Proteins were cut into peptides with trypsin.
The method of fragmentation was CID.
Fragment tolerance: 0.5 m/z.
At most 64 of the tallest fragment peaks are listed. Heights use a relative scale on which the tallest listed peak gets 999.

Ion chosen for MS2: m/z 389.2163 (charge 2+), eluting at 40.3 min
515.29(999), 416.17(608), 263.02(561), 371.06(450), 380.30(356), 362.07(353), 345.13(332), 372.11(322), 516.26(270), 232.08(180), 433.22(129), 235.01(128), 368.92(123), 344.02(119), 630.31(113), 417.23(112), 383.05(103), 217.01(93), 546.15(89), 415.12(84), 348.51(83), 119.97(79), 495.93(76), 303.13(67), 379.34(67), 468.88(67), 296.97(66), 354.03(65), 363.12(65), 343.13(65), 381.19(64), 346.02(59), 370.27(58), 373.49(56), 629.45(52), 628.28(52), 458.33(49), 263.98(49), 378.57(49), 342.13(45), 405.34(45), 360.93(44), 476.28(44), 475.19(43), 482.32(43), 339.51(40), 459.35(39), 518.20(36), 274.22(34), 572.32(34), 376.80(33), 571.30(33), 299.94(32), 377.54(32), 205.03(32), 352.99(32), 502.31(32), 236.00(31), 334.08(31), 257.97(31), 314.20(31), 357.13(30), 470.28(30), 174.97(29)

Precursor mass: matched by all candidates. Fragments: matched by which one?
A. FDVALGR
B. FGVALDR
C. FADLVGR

A (FDVALGR). Matching b and y ions: 11 for A, 3 for B and 5 for C.

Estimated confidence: confident, 98%
Peak annotations: 174.97 (y1); 232.08 (y2); 345.13 (y3); 416.17 (y4); 515.29 (y5); 630.31 (y6); 263.02 (b2); 362.07 (b3); 433.22 (b4); 546.15 (b5); 344.02 (b3-H2O); 415.12 (b4-H2O); 235.01 (a2); 334.08 (a3); 380.30 (parent-H2O^2+); 363.12 (b3 iso1); 417.23 (y4 iso1); 516.26 (y5 iso1)